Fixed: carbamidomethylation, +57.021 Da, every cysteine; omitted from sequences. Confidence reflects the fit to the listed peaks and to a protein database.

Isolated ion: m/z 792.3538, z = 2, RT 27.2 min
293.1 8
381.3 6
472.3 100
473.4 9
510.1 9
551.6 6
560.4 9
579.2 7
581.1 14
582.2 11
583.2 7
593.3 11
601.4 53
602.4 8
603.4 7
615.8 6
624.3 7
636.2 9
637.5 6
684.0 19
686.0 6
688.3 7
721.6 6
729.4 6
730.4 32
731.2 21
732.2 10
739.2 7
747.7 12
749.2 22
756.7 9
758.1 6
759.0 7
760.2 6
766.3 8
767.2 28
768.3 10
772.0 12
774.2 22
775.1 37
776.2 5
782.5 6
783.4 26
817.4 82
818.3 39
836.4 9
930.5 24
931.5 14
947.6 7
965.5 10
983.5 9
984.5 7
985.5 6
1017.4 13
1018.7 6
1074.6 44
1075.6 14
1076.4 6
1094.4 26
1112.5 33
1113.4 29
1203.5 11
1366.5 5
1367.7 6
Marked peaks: 472.3 = y4, 601.4 = y5, 730.4 = y6, 817.4 = y7, 930.5 = y8, 1017.4 = y9, 1074.6 = y10, 1203.5 = y11, 1366.5 = y12, 684.0 = y12 2+, 381.3 = b3, 510.1 = b4, 767.2 = b7, 983.5 = b9, 1112.5 = b10, 593.3 = y11-H2O 2+, 636.2 = b6-H2O, 749.2 = b7-H2O, 836.4 = b8-H2O, 1094.4 = b10-H2O, 739.2 = a7, 783.4 = precursor-H2O 2+, 473.4 = y4 13C, 768.3 = b7 13C, 818.3 = y7 13C, 931.5 = y8 13C, 1075.6 = y10 13C, 1113.4 = b10 13C
Best candidate: GCYEGSLSEEPSIR
Conf.: confident, 99%
Molecular formula: C65H102N18O26S | Theoretical neutral mass: 1582.6933 Da | Mass error: -0.2 ppm | Explained intensity: 68% | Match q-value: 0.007 | From protein: NMDA receptor synaptonuclear signaling and neuronal migration factor (NSMF, Q6X4W1) | Specificity: one end was not made by the enzyme | Order taken from the database: G1-C2, P11-R14

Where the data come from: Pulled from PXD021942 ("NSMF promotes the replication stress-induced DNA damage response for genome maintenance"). Sample species: Homo sapiens. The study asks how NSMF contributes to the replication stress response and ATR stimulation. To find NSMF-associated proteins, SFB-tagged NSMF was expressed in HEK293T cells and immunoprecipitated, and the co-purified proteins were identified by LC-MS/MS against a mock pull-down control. Conditions of this sample: strain: HEK293T; material: cell lysate; extract: FLAG-M2 immunoprecipitation, in-gel digest. The proteins were cleaved with trypsin. Peptides were fragmented with CID and the spectra were recorded on Orbitrap Fusion Lumos. The fragment scans are low resolution (about ±0.5 m/z).